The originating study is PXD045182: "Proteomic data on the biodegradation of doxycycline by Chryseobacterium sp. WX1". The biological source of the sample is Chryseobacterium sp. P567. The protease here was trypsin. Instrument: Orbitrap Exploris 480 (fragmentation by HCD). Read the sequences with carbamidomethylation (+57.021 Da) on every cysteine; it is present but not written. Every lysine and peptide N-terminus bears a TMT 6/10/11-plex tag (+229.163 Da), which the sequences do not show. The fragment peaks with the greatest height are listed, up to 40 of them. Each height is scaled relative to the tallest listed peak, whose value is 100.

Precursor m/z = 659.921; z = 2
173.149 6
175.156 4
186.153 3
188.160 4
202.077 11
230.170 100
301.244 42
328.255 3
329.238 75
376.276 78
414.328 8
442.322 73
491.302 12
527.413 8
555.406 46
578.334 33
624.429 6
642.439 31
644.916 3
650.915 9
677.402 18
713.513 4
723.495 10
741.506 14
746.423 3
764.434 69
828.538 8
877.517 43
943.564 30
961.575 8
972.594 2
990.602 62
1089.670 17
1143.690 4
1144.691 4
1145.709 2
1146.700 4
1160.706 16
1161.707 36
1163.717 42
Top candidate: VLISVSDK
Probability correct: 99%
Lower-ranked matches: none in contention
Modified residues: only the fixed ones | Molecular formula: C54[13C]8H109N11[15N]2O17 | Calculated monoisotopic mass: 1317.8273 Da | Intensity explained: 83% | Bonds covered: 7 of 7 | Order taken from the database: none
Marked peaks: y(1) +K = 376.276, y(2) +D = 491.302, y(3) +S = 578.334, y(4) +V = 677.402, y(5) +S = 764.434, y(6) +I = 877.517, y(7) +L = 990.602, b(1) +V = 329.238, b(2) +L = 442.322, b(3) +I = 555.406, b(4) +S = 642.439, b(5) +V = 741.506, b(6) +S = 828.538, b(7) +D = 943.564, y(5)-H2O = 746.423, y(7)-H2O = 972.594, b(4)-H2O = 624.429, b(5)-H2O = 723.495, a(1) = 301.244, a(2) = 414.328, a(3) = 527.413, a(5) = 713.513, p-H2O++ = 650.915, tag ion = 230.170